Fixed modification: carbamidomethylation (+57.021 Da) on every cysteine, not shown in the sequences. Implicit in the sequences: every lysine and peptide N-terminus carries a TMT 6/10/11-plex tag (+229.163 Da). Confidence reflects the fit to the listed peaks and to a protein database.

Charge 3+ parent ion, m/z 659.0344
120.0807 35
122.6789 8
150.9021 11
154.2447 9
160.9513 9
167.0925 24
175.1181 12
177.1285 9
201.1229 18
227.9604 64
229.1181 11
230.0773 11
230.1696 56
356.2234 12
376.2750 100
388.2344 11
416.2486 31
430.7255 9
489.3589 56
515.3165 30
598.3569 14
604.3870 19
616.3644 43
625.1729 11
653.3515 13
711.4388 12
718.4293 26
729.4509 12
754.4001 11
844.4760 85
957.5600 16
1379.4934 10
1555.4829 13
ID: WVTLDLNDANDLK
Assignment confidence: near certain
Elemental formula: C83[13C]8H145N19[15N]2O27; Monoisotopic mass: 1974.0828 Da; Explained intensity: 66%; Bonds covered: 10 of 12; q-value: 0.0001; Protein match: Glycylpeptide N-tetradecanoyltransferase (Nmt, O61613); Protein positions: 134-146; Taxon: Drosophila melanogaster; Neutral mass: 1974.081 Da
Marked peaks: {"201.1229": "internal VT", "229.1181": "internal LD", "230.0773": "internal ND", "230.1696": "intact tag", "376.2750": "y1", "416.2486": "b1", "489.3589": "y2", "515.3165": "b2", "598.3569": "b3-H2O", "604.3870": "y3", "616.3644": "b3", "711.4388": "b4-H2O", "718.4293": "y4", "729.4509": "b4", "844.4760": "b5", "957.5600": "b6"}

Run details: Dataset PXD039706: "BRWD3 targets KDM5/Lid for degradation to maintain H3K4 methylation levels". Sample from Drosophila melanogaster. The sample: material: embryos; time: 18-24 h after egg laying; extract: anti-HA immunoprecipitation; mixed conditions: BRWD3-HA IP and Oregon-R control IP, 3 replicates each. Digestion: trypsin. Data were collected with HCD fragmentation on Orbitrap Fusion.